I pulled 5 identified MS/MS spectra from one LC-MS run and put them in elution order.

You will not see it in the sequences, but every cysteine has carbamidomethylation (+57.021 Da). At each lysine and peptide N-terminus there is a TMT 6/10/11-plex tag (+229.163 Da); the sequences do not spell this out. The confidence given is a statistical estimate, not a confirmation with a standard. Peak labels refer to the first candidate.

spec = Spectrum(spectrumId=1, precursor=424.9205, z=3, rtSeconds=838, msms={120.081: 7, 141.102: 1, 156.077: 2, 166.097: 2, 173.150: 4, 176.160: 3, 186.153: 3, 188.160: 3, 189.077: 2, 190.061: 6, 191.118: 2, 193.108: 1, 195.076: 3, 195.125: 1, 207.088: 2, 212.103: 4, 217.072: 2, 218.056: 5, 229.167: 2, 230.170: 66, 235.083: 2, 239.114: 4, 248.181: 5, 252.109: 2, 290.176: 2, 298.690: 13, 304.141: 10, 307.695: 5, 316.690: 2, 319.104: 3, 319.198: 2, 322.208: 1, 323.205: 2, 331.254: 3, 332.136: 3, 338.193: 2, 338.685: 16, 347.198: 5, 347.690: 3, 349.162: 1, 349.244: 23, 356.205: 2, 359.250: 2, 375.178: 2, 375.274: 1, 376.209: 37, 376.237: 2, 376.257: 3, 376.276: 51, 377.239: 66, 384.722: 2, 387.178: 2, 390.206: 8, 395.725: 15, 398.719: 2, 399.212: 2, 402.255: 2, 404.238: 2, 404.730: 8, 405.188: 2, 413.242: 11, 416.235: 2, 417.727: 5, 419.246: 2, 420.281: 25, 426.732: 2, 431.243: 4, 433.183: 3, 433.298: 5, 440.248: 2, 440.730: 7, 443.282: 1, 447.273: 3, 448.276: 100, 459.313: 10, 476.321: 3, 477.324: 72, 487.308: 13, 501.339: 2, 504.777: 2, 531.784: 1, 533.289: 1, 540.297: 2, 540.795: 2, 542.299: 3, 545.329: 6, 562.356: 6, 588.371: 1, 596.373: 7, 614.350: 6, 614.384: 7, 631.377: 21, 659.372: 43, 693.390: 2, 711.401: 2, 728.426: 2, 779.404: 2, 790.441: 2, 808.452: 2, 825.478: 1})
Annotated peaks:
| m/z | ion |
|---|---|
| 376.28 | y1 |
| 477.32 | y2 |
| 614.38 | y3 |
| 307.70 | y3²⁺ |
| 728.43 | y4 |
| 825.48 | y5 |
| 413.24 | y5²⁺ |
| 377.24 | b1 |
| 448.28 | b2 |
| 545.33 | b3 |
| 659.37 | b4 |
| 398.72 | b5²⁺ |
| 359.25 | y1-NH3 |
| 459.31 | y2-H2O |
| 596.37 | y3-H2O |
| 298.69 | y3-H2O²⁺ |
| 711.40 | y4-NH3 |
| 356.21 | y4-NH3²⁺ |
| 808.45 | y5-NH3 |
| 404.24 | y5-H2O²⁺ |
| 404.73 | y5-NH3²⁺ |
| 440.25 | y6-NH3²⁺ |
| 779.40 | b5-NH3 |
| 390.21 | b5-NH3²⁺ |
| 440.73 | b6-NH3²⁺ |
| 349.24 | a1 |
| 420.28 | a2 |
| 631.38 | a4 |
| 419.25 | p-NH3³⁺ |
| 212.10 | int(PN) |
| 239.11 | int(HT) |
| 252.11 | int(NH) |
| 349.16 | int(PNH) |
| 120.08 | imm F |
| 230.17 | tag ion |
Best candidate: FAPNHTK
Conf.: 99%
Lower-ranked matches: -

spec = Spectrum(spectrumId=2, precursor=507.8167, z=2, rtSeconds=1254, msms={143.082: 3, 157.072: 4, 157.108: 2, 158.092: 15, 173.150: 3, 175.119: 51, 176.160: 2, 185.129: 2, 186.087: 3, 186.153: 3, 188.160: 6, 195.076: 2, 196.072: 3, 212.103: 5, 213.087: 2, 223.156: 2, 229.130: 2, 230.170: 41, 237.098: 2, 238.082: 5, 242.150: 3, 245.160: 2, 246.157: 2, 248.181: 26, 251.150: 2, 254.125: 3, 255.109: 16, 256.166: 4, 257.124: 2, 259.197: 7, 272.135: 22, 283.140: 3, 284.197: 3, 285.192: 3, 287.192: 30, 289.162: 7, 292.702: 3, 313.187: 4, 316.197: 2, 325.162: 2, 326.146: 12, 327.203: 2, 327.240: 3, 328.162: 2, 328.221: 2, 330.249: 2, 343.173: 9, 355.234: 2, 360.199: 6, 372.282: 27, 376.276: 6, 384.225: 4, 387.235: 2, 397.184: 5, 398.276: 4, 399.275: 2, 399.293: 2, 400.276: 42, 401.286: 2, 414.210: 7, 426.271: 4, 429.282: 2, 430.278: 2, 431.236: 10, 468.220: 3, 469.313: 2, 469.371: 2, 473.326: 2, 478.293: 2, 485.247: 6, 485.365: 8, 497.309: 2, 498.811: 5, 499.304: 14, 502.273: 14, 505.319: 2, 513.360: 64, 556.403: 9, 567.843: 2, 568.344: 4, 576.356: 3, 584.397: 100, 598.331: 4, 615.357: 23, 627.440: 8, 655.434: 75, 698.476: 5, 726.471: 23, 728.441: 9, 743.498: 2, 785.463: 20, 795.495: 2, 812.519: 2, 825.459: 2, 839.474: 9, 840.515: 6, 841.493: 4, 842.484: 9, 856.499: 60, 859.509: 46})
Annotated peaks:
| m/z | ion |
|---|---|
| 175.12 | y1 |
| 289.16 | y2 |
| 360.20 | y3 |
| 431.24 | y4 |
| 502.27 | y5 |
| 615.36 | y6 |
| 728.44 | y7 |
| 287.19 | b1 |
| 400.28 | b2 |
| 513.36 | b3 |
| 584.40 | b4 |
| 655.43 | b5 |
| 726.47 | b6 |
| 840.52 | b7 |
| 157.11 | y1-H2O |
| 158.09 | y1-NH3 |
| 272.14 | y2-NH3 |
| 343.17 | y3-NH3 |
| 414.21 | y4-NH3 |
| 485.25 | y5-NH3 |
| 598.33 | y6-NH3 |
| 259.20 | a1 |
| 372.28 | a2 |
| 485.37 | a3 |
| 556.40 | a4 |
| 627.44 | a5 |
| 698.48 | a6 |
| 812.52 | a7 |
| 498.81 | p-H2O²⁺ |
| 499.30 | p-NH3²⁺ |
| 143.08 | int(AA) |
| 185.13 | int(LA) |
| 186.09 | int(AN) |
| 256.17 | int(LAA) |
| 257.12 | int(AAN) |
| 327.20 | int(LAAA) |
| 328.16 | int(AAAN) |
| 230.17 | tag ion |
Best candidate: GILAAANR
Conf.: 99%
Lower-ranked matches: -

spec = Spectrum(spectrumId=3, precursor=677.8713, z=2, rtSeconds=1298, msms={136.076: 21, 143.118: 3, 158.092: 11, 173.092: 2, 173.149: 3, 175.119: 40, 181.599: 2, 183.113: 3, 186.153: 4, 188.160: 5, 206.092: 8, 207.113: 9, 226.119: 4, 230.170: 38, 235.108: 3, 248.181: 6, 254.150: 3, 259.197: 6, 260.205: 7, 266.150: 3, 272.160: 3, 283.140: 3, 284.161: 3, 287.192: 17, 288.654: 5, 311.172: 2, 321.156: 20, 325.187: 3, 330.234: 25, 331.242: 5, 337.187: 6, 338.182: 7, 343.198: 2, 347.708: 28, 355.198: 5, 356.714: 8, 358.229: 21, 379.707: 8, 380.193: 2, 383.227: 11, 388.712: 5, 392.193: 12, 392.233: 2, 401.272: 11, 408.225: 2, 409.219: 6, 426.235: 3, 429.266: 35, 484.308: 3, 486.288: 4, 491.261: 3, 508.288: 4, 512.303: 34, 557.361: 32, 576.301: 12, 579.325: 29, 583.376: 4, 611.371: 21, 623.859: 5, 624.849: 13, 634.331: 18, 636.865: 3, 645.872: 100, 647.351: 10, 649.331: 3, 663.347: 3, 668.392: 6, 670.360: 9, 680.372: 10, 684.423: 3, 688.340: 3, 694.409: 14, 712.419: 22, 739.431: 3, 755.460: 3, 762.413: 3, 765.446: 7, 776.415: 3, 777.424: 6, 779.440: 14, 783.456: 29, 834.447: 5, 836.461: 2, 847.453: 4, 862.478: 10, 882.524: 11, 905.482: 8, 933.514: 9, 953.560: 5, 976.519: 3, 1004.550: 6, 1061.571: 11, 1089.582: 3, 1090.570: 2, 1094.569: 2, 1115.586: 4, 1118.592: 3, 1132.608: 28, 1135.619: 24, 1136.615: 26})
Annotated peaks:
| m/z | ion |
|---|---|
| 175.12 | y1 |
| 338.18 | y2 |
| 409.22 | y3 |
| 508.29 | y4 |
| 579.33 | y5 |
| 680.37 | y6 |
| 779.44 | y7 |
| 287.19 | b1 |
| 358.23 | b2 |
| 429.27 | b3 |
| 576.30 | b4 |
| 776.42 | b6 |
| 847.45 | b7 |
| 158.09 | y1-NH3 |
| 321.16 | y2-NH3 |
| 392.19 | y3-NH3 |
| 491.26 | y4-NH3 |
| 663.35 | y6-NH3 |
| 762.41 | y7-NH3 |
| 862.48 | y8-CH4SO |
| 933.51 | y9-CH4SO |
| 1004.55 | y10-CH4SO |
| 512.30 | b4-CH4SO |
| 611.37 | b5-CH4SO |
| 712.42 | b6-CH4SO |
| 783.46 | b7-CH4SO |
| 882.52 | b8-CH4SO |
| 953.56 | b9-CH4SO |
| 259.20 | a1 |
| 330.23 | a2 |
| 401.27 | a3 |
| 645.87 | p-CH4SO²⁺ |
| 254.15 | int(VTA-H2O) |
| 272.16 | int(VTA) |
| 343.20 | int(TAVA) |
| 136.08 | imm Y |
| 230.17 | tag ion |
Best candidate: GAAM[+15.9949]VTAVAYR
Conf.: 99%
Lower-ranked matches: -

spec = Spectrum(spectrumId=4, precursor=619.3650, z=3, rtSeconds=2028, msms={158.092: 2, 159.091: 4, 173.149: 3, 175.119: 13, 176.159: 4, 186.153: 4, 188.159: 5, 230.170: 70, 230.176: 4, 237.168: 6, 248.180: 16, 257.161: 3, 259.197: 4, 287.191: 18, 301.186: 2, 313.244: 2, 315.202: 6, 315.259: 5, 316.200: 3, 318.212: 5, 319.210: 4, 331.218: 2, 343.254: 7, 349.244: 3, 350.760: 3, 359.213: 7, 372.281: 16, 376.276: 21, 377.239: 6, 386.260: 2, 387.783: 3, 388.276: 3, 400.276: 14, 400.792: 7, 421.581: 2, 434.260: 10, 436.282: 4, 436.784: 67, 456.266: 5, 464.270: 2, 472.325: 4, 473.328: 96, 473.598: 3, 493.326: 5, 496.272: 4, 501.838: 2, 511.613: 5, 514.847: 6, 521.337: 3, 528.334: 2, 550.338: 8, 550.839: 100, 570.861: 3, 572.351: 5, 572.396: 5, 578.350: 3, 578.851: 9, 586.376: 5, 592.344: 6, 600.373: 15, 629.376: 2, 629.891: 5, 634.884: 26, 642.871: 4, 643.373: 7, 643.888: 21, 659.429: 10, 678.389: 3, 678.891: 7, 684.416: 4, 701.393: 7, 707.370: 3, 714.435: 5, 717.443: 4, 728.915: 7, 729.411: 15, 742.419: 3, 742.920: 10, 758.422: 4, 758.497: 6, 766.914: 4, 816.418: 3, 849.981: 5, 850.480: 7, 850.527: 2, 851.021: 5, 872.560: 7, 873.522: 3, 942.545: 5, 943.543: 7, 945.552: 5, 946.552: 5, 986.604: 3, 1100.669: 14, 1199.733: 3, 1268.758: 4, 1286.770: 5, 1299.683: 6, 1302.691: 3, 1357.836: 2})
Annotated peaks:
| m/z | ion |
|---|---|
| 175.12 | y1 |
| 572.35 | y5 |
| 701.39 | y6 |
| 816.42 | y7 |
| 728.92 | y10²⁺ |
| 287.19 | b1 |
| 400.28 | b2 |
| 578.35 | b6²⁺ |
| 642.87 | b7²⁺ |
| 678.39 | b8²⁺ |
| 742.42 | b9²⁺ |
| 158.09 | y1-NH3 |
| 257.16 | y2-NH3 |
| 259.20 | a1 |
| 372.28 | a2 |
| 159.09 | imm W |
| 230.17 | tag ion |
Best candidate: GIPWKDEAQVVR
Conf.: 90%
Lower-ranked matches: -
Looks chimeric with: IKGDIDVSVPK [z=3] - y1 376.28, y2 473.33, y3 572.40, y4 659.43, y5 758.50, b4 872.56, y6 873.52, y7 986.60, b6 1100.67, b7 1199.73, b8 1286.77

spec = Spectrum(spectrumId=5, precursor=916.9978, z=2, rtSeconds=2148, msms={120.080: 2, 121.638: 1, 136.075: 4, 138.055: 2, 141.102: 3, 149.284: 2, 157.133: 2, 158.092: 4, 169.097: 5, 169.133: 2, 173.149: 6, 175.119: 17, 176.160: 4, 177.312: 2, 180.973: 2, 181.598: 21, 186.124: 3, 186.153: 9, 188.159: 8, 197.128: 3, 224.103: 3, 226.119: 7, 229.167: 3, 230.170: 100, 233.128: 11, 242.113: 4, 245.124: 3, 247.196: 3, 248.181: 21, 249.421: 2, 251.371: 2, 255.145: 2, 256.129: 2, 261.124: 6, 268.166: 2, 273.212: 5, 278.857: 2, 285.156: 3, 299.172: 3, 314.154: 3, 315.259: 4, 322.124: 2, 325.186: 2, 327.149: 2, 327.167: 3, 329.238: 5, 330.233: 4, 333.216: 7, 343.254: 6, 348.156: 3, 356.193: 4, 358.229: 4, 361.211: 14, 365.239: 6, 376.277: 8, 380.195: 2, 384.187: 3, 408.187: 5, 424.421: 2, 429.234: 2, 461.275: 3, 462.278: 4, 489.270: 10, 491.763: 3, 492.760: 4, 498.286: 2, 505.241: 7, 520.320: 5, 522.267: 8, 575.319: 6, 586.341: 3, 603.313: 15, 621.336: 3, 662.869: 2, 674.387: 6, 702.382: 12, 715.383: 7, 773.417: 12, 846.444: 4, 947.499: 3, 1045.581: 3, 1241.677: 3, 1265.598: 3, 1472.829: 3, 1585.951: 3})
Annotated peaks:
| m/z | ion |
|---|---|
| 175.12 | y1 |
| 522.27 | y4 |
| 621.34 | y5 |
| 846.44 | y8 |
| 947.50 | y9 |
| 361.21 | b1 |
| 489.27 | b2 |
| 603.31 | b3 |
| 702.38 | b4 |
| 773.42 | b5 |
| 158.09 | y1-NH3 |
| 245.12 | y2-NH3 |
| 408.19 | y3-NH3 |
| 505.24 | y4-NH3 |
| 333.22 | a1 |
| 461.28 | a2 |
| 575.32 | a3 |
| 674.39 | a4 |
| 226.12 | int(GPA) |
| 256.13 | int(TGP) |
| 268.17 | int(PAV) |
| 285.16 | int(NVA) |
| 325.19 | int(GPAV) |
| 327.17 | int(TGPA) |
| 348.16 | int(PYS) |
| 136.08 | imm Y |
| 230.17 | tag ion |
Best candidate: MQNVAITGPAVPYSR
Conf.: 99%
Lower-ranked matches: -

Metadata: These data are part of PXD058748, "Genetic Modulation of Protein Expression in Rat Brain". Source species: Rattus norvegicus. Conditions of this sample: material: whole brain. The protease used was trypsin. Spectra were acquired by HCD fragmentation; the instrument was Orbitrap Fusion.